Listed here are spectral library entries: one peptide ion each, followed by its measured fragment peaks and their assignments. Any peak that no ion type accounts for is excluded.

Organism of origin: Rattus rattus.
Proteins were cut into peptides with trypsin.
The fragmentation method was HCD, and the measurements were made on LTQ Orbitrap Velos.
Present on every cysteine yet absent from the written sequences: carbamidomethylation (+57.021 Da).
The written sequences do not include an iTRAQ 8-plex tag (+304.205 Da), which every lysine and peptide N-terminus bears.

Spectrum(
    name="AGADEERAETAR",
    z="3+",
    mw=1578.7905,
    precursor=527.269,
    ions=[(102.055,23,"immonium E"),(112.087,23,"immonium R-NH3"),(129.066,12,"int GA"),(158.092,34,"y1-NH3"),(175.119,100,"y1"),(229.131,10,"y2-NH3"),(246.156,12,"y2"),(343.683,9,"y6-NH3^2+"),(347.203,28,"y3"),(352.196,19,"y6^2+"),(376.248,35,"b1"),(416.718,28,"y7^2+"),(433.268,25,"b2"),(458.237,9,"y4-H2O"),(476.248,22,"y4"),(481.240,26,"y8^2+"),(504.304,11,"b3"),(547.284,50,"y5"),(619.332,30,"b4"),(686.358,16,"y6-NH3"),(815.406,10,"y7-NH3")]
)
ID confidence: 0.99

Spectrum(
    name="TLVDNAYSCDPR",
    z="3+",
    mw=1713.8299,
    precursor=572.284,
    ions=[(136.076,22,"immonium Y"),(158.092,3,"y1-NH3"),(175.119,14,"y1"),(215.103,2,"int VD"),(230.077,5,"int DN"),(254.162,3,"y2-H2O"),(255.145,6,"y2-NH3"),(272.172,100,"y2"),(301.115,2,"int DNA"),(305.210,2,"tag ion"),(363.097,2,"int SCD"),(406.257,13,"b1"),(491.346,4,"a2"),(501.330,7,"b2-H2O"),(519.342,25,"b2"),(547.229,2,"y4"),(590.414,2,"a3"),(618.410,10,"b3"),(634.262,11,"y5"),(733.437,13,"b4"),(797.325,15,"y6"),(847.480,10,"b5"),(868.363,2,"y7"),(918.517,9,"b6"),(1081.568,2,"b7")]
)
ID confidence: 0.99

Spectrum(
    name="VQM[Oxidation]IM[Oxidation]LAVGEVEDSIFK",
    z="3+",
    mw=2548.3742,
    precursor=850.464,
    ions=[(286.140,26,"int VGE"),(305.209,19,"tag ion"),(404.278,78,"b1"),(451.315,62,"y1"),(532.336,77,"b2"),(598.383,75,"y2"),(615.373,26,"b3-CH4SO"),(679.371,100,"b3"),(728.460,18,"b4-CH4SO"),(764.463,14,"a4"),(792.456,71,"b4"),(875.495,27,"b5-CH4SO"),(939.491,64,"b5"),(988.575,16,"b6-CH4SO"),(1052.576,14,"b6"),(1123.611,20,"b7")]
)
ID confidence: 0.99